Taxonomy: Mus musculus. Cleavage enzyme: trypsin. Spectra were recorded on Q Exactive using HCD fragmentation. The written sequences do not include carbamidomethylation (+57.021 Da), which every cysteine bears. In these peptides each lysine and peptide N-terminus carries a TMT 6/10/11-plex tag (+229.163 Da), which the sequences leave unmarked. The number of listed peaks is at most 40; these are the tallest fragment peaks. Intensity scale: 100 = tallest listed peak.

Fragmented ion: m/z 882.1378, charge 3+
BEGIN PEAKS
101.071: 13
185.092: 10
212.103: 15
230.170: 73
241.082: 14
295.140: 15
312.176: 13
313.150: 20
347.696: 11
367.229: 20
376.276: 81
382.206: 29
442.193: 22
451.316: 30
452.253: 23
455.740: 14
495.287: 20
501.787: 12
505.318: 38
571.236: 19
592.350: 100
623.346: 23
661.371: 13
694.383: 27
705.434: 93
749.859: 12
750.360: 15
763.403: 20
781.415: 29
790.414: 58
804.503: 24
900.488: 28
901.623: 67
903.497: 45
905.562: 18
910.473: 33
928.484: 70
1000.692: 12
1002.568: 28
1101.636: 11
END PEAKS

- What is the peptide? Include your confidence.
  HQQASFPSQEELQTVISEK
How sure: firm, 99%
Lower-ranked matches: none found

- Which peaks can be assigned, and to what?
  {"y1": 376.276, "y2": 505.318, "y3": 592.350, "y4": 705.434, "y5": 804.503, "b1": 367.229, "b2": 495.287, "b3": 623.346, "b3++": 312.176, "b4": 694.383, "b4++": 347.696, "b5": 781.415, "b6": 928.484, "b11++": 749.859, "b5-H2O": 763.403, "b5-H2O++": 382.206, "b6-H2O": 910.473, "b6-H2O++": 455.740, "a6": 900.488, "int. PS": 185.092, "int. PSQ-H2O": 295.140, "int. PSQ": 313.150, "int. PSQE": 442.193, "int. PSQEE": 571.236, "imm Q": 101.071, "cleaved tag": 230.170, "b11++ 13C": 750.360}

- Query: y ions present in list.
  y1, y2, y3, y4 and y5.

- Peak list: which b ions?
  b1, b2, b3, b4, b5, b6 and b11.